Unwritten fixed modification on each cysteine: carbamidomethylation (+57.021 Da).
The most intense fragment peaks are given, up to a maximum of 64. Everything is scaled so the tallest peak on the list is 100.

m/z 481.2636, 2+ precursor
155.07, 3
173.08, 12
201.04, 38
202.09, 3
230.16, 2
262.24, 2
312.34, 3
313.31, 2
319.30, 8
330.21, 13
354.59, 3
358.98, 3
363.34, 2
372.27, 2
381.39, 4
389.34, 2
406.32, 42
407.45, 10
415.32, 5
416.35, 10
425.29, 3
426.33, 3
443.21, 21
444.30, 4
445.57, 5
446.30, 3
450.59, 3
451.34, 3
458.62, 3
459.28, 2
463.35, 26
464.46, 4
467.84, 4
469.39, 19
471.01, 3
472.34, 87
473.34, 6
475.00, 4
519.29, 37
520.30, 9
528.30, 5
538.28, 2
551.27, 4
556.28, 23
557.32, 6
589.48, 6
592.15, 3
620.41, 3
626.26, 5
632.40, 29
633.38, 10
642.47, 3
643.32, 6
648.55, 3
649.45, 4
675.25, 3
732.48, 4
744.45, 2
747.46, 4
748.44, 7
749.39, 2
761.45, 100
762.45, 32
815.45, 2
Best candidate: AEELLSTAK
Estimated confidence: near certain, 99%
Alternatives: none close
Calculated monoisotopic mass: 960.5128 Da
Mass error: -0.1 ppm
Matched intensity: 73%
Cleavages seen: 6 of 8
Measured neutral mass: 960.513 Da
Residues whose order the peaks leave open: A1-E2, T7-A8
Ion assignments:
- 173.08: a_2
- 201.04: b_2
- 319.30: y_3
- 330.21: b_3
- 406.32: y_4
- 407.45: y_4 13C
- 425.29: b_4-H2O
- 443.21: b_4
- 444.30: b_4 13C
- 472.34: prec-H2O++
- 519.29: y_5
- 520.30: y_5 13C
- 528.30: a_5
- 538.28: b_5-H2O
- 556.28: b_5
- 557.32: b_5 13C
- 632.40: y_6
- 633.38: y_6 13C
- 643.32: b_6
- 761.45: y_7
- 762.45: y_7 13C
- 815.45: b_8

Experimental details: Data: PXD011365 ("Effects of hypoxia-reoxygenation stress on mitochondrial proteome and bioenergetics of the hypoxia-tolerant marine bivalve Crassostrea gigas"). The specimen is from Magallana gigas. Sample details: material: gill mitochondria; extract: phosphoprotein-enriched mitochondrial proteins. The protease here was trypsin. Fragments were measured at unit resolution, so match them within 0.5 m/z.